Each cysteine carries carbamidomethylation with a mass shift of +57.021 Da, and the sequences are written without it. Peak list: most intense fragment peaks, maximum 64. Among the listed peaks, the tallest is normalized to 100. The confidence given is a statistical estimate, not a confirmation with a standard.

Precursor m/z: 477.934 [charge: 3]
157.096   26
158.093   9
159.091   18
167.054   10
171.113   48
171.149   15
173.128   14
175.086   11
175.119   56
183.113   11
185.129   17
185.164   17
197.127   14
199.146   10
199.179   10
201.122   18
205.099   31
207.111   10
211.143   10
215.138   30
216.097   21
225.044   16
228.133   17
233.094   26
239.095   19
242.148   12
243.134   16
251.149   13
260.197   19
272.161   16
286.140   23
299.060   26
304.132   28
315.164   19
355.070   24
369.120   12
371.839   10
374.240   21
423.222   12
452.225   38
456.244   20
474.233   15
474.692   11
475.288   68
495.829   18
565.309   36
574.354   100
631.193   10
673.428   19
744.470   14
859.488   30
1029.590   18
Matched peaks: 260.197: y2 | 374.240: y3 | 475.288: y4 | 574.354: y5 | 673.428: y6 | 859.488: y8 | 1029.590: y10 | 171.113: b2 | 272.161: b3 | 286.140: internal AVD | 304.132: internal TMA | 315.164: internal VTN
Call: GITMAVDAVVTNLK
Confidence in the match: confident
Alternative assignments: none close
Mods: none; Formula: C62H110N16O20S; Backbone bonds with an ion: 9 of 13; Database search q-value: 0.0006; Order not fixed by the main ion series: G1-I2, A5-V6, D7-A8, L13-K14

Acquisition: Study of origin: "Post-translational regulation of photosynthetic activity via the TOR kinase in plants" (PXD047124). The sample comes from Nicotiana benthamiana. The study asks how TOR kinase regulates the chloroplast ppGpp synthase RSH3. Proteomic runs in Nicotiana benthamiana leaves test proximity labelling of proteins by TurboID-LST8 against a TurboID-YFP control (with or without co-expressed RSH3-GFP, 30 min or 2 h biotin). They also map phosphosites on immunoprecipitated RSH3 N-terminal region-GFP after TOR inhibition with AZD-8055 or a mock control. Sample details: material: leaf; treatment: biotin labelling; time: 2 h; extract: streptavidin enrichment of biotinylated proteins. The protein sample was treated with trypsin for digestion. Spectra from Q Exactive, fragmentation method HCD.